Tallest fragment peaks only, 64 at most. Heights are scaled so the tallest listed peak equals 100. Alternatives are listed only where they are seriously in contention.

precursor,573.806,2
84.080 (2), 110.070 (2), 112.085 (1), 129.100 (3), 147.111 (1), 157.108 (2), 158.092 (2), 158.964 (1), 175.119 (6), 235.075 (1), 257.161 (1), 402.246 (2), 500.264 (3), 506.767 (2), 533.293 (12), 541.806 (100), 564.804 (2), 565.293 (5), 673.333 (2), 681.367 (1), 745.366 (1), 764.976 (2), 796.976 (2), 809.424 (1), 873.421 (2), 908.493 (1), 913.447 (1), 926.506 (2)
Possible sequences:
- RLM(+15.99)AQEQVR: 0.75
Precursor neutral mass: 1145.597 Da
Fragment ions: 175.119: y1, 402.246: y3, 745.366: b6, 873.421: b7, 157.108: y1-H2O, 158.092: y1-NH3, 257.161: y2-NH3, 926.506: y8-CH4SO, 681.367: b6-CH4SO, 809.424: b7-CH4SO, 908.493: b8-CH4SO, 541.806: parent-CH4SO++, 564.804: parent-H2O++, 565.293: parent-NH3++, 112.085: R-NH3 immonium

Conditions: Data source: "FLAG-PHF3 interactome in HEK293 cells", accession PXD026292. Sample species: Homo sapiens. Experimental condition: strain: HEK293T; material: cells (anti-FLAG immunoprecipitate); time: 48 h after transfection. Proteolytic enzyme: trypsin. Note that the data were acquired on Q Exactive with HCD fragmentation.